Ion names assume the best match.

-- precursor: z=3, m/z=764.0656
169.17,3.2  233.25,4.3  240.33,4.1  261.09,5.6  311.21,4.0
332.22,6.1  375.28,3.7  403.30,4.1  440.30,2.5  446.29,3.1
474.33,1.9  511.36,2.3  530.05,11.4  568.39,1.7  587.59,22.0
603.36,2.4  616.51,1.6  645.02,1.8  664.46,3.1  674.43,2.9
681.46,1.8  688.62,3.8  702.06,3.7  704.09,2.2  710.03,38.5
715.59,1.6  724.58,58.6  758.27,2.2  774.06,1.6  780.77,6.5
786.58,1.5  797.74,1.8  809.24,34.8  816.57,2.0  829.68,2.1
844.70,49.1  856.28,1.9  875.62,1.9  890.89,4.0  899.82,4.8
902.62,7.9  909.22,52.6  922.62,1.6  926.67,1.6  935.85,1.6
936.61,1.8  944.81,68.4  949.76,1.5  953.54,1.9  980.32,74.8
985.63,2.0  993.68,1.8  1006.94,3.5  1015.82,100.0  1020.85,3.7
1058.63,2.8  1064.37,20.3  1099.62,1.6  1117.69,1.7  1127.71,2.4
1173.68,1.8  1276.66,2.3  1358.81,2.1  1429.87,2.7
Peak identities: 902.62 = y8 | 530.05 = y9++ +R | 1173.68 = y10 +D | 587.59 = y10++ | 688.62 = y12++ +SD | 780.77 = y14++ +IA | 809.24 = y15++ +G | 844.70 = y16++ +A | 909.22 = y17++ +E | 944.81 = y18++ +A | 980.32 = y19++ +A | 1015.82 = y20++ +A | 1064.37 = y21++ +P | 710.03 = y21+++ | 261.09 = b2 +YP | 332.22 = b3 +A | 403.30 = b4 +A | 474.33 = b5 +A | 603.36 = b6 +E | 674.43 = b7 +A | 1358.81 = y12-NH3 | 1429.87 = y13-NH3 | 233.25 = a2 | 375.28 = a4 | 446.29 = a5 | 758.27 = parent-H2O+++
Candidate sequences:
1) YPAAAEAGIASDDRPTLIVGFR | 99%
Chemical formula: C102H160N28O32
Calculated monoisotopic mass: 2289.1753 Da
Precursor mass error: -0.2 ppm
Backbone bonds with an ion: 12 of 21
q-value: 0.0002
Order not fixed by the main ion series: I9-A10, S11-D12, P15-R22

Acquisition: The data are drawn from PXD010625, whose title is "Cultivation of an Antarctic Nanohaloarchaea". Sample conditions: run type: fraction series; organism: Candidatus Nanohaloarchaeum antarcticus with Halorubrum lacusprofundi (enrichment co-culture); material: cells (whole cell protein extract); extract: SDS-PAGE gel slice, in-gel trypsin digest; fraction: gel slice 52-95 kDa. The digesting enzyme was trypsin. The instrument was Orbitrap Fusion Lumos. Fragments were measured at unit resolution, so match them within 0.5 m/z.